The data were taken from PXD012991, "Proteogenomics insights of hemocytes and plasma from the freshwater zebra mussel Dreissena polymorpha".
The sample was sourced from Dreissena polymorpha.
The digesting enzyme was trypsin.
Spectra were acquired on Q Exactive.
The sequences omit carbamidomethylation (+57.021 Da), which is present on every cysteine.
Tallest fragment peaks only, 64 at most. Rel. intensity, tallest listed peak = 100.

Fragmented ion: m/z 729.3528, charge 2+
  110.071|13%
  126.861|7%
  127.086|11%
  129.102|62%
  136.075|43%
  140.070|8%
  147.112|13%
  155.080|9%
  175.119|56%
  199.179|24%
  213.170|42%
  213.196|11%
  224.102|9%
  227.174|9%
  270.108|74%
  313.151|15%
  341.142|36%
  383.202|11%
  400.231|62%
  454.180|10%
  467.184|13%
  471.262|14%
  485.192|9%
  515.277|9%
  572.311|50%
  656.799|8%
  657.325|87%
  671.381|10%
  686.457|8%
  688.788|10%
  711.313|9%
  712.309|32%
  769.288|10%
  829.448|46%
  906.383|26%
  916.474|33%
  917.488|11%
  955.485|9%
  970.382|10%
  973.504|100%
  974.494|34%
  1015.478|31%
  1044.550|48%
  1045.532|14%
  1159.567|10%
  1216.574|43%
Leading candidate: GSPGDAGSTGVTAPQR, probability 99%
Modified residues: none
Calculated mass: 1456.6906 Da
Precursor mass error: +0.3 ppm
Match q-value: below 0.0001
From protein: Calponin-homology (CH) domain-containing protein (DPMN_140288, A0A9D4GAK7)
Stretches of unproven order: G1-S2, T9-G10, P14-Q15
Annotation: 973.504 is y10 | 657.325 is y14 2+ | 270.108 is int(PGD) | 400.231 is y3 | 175.119 is y1 | 572.311 is y5 | 1044.550 is y11 | 829.448 is y8 | 1216.574 is y13 | 341.142 is int(PGDA) | 916.474 is y9 | 471.262 is y4 | 467.184 is b6-H2O | 383.202 is y3-NH3 | 127.086 is int(PG-CO) | 1159.567 is y12 | 671.381 is y6 | 155.080 is int(PG) | 224.102 is b3-H2O | 485.192 is b6 | 955.485 is y10-H2O